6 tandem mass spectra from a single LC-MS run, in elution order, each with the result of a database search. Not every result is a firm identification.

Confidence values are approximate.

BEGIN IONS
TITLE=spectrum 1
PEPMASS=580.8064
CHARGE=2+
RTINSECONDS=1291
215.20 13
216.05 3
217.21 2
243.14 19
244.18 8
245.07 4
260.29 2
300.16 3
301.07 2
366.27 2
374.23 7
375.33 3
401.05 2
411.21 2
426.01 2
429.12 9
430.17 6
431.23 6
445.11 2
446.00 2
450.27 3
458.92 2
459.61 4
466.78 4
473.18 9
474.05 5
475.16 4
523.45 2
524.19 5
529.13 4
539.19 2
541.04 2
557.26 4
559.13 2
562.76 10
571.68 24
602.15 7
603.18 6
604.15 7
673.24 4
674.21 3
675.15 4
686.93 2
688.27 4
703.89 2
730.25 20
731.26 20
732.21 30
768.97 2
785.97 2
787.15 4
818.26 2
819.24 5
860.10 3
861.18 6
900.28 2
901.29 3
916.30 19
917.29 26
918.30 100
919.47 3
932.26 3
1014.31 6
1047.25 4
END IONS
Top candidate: LEGEGAEVNLK with an M+2 precursor 0.99
Mods: none | Precursor neutral mass: 1159.598 Da (M+2 peak) | Residues whose order the peaks leave open: L1-E2, N9-K11
Annotation:
y3 +NLK 374.23
y4 +V 473.18
y5 +E 602.15
y6 +A 673.24
y7 +G 730.25
y9 +GE 916.30
b2 +LE 243.14
b3 +G 300.16
b4 +E 429.12
b6 +GA 557.26
b6-H2O 539.19
a2 215.20
a4 401.05
p-NH3(2+) 571.68
y3 M+1 375.33

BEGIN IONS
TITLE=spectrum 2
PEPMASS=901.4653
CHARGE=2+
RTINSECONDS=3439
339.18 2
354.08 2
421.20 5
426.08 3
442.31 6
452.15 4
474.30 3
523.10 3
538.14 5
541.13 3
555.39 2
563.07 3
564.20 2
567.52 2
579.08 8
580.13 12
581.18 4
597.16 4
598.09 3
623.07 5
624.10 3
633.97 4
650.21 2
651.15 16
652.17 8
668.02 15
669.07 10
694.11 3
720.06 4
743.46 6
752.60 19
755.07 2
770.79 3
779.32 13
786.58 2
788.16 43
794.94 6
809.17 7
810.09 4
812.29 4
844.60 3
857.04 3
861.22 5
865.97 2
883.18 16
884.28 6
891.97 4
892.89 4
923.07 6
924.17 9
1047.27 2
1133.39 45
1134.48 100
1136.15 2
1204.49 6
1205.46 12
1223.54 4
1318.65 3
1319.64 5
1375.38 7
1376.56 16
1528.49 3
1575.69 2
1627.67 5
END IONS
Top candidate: IIAQGNAPLN[Deamidated]DDGTFVR 0.40; else IIAQGN[Deamidated]APLNDDGTFVR 0.35; else IIAQGNAPLNDDGTFVR with an M+1 precursor 0.10
The 1 Da shift has two readings: isotope or deamidation.
Precursor neutral mass: 1800.916 Da
Annotation (first sequence):
y3 +FVR 421.20
y6 +DGT 694.11
y7 +D 809.17
y8 +N[Deamidated] 924.17
y10 +PL 1134.48
y11 +A 1205.46
y12 +N 1319.64
y13 +G 1376.56
y14(2+) +Q 752.60
y15 +A 1575.69
y15(2+) 788.16
b4 426.08
b6 +GN 597.16
b7 +A 668.02
b12 1223.54
b15 +GTF 1528.49
b16 +V 1627.67
y15-H2O(2+) 779.32
b6-NH3 580.13
b7-H2O 650.21
b7-NH3 651.15
b9-NH3 861.22
b6-NH3 M+1 581.18
b7-NH3 M+1 652.17
y7 M+1 810.09

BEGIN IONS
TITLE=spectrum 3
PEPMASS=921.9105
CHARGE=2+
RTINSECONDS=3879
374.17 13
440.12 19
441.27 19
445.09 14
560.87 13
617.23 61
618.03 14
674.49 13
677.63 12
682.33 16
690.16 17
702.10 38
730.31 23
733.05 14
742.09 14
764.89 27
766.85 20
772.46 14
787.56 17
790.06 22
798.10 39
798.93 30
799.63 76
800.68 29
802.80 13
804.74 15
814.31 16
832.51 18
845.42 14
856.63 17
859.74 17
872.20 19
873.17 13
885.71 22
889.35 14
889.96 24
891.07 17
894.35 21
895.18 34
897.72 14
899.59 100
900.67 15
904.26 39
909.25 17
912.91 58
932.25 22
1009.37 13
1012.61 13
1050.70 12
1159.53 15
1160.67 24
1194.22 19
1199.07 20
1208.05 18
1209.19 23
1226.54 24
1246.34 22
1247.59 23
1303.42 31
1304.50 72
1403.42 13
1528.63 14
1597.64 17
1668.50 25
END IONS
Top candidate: YFEVGSC[Nethylmaleimide]SN[Deamidated]LGDAQAR 0.90
Mods: N-ethylmaleimide on C7 and deamidation on N9 | Precursor neutral mass: 1841.806 Da | Residues whose order the peaks leave open: Y1-F2, G11-D12
Annotation:
y3 +QAR 374.17
y4 +A 445.09
y6 +GD 617.23
y7 +L 730.31
y8 +N[Deamidated] 845.42
y9 +S 932.25
y10 +C[Nethylmaleimide] 1160.67
y11 +S 1247.59
y12 +G 1304.50
y13 +V 1403.42
y13(2+) 702.10
y14(2+) +E 766.85
b3 +YFE 440.12
b10 1226.54
b14 1597.64
b15 +A 1668.50
p-H2O(2+) 912.91

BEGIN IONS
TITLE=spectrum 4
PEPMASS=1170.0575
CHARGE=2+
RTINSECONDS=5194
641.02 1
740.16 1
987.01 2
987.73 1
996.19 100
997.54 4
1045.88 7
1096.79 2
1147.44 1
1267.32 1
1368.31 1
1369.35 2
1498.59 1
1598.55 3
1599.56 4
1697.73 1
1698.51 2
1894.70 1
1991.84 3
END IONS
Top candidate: TFVPPVVTETGNDEDVNDYVK with an M+1 precursor 0.65; else TFVPPVVTETGN[Deamidated]DEDVNDYVK 0.15; else TFVPPVVTETGNDEDVN[Deamidated]DYVK 0.10
The 1 Da shift has two readings: isotope or deamidation.
Precursor neutral mass: 2338.100 Da (M+1 peak)
Annotation (first sequence):
y14 1598.55
y18(2+) 996.19
y19(2+) +V 1045.88

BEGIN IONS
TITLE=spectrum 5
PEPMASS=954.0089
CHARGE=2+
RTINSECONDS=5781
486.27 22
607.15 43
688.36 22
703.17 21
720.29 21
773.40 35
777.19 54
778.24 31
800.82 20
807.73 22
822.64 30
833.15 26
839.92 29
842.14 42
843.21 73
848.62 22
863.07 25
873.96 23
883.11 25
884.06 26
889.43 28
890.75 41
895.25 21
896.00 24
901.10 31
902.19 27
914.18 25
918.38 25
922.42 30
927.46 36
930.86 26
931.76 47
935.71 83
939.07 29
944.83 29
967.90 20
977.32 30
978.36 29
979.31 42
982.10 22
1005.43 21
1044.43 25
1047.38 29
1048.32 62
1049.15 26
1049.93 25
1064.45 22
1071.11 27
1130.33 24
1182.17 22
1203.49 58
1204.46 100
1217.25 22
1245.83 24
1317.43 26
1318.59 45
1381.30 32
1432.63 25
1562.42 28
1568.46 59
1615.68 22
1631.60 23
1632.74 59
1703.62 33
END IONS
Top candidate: DFVLNNPTYGGQILVAGK with an M+1 precursor 0.98
Mods: none | Precursor neutral mass: 1906.003 Da (M+1 peak) | Residues whose order the peaks leave open: V3-N5, P7-T8, G10-V15, A16-K18
Annotation:
y9 842.14
y10 +Y 1005.43
y12 +PT 1203.49
y13 +N 1317.43
y16(2+) +VLN 822.64
y17(2+) +F 896.00
b6 703.17
b8 +PT 901.10
b9 +Y 1064.45
b15 1631.60
b8-H2O 883.11
b8-NH3 884.06

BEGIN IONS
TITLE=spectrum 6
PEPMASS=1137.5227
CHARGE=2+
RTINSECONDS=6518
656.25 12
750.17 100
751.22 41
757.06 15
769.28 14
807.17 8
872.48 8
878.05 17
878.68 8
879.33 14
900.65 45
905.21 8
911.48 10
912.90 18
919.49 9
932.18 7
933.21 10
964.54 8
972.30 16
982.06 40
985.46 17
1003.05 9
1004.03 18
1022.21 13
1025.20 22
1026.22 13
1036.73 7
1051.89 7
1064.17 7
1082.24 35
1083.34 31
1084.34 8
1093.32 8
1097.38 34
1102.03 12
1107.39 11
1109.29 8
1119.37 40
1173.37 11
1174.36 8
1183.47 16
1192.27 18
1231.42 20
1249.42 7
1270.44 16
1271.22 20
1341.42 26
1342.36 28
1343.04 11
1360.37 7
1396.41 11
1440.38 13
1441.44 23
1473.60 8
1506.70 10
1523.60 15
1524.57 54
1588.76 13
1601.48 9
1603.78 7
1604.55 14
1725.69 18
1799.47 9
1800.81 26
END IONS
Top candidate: FYYPVYVASTGFQPSC[Nethylmaleimide]YR with an M+1 precursor 0.99
Mods: N-ethylmaleimide on C16 | Protein: Keratin-associated protein (Krtap13-21, Q9D6T8) | Precursor neutral mass: 2273.031 Da (M+1 peak) | Residues whose order the peaks leave open: F1-Y2, P4-Y6, P14-R18
Annotation:
y5 750.17
y6 +Q 878.05
y7 +F 1025.20
y8 +G 1082.24
y9 +T 1183.47
y10 +S 1270.44
y11 +A 1341.42
y12 +V 1440.38
y15 +PVY 1799.47
y15(2+) 900.65
y16(2+) +Y 982.06
b7 932.18
b13 1523.60
y8-H2O 1064.17
b8-H2O 985.46
b10-H2O 1173.37
y5 M+1 751.22
y7 M+1 1026.22
b10-H2O M+1 1174.36

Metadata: Proteins were cut into peptides with trypsin. Fragmentation: CID; instrument: Orbitrap Fusion Lumos. The fragment scans are low resolution (about ±0.5 m/z).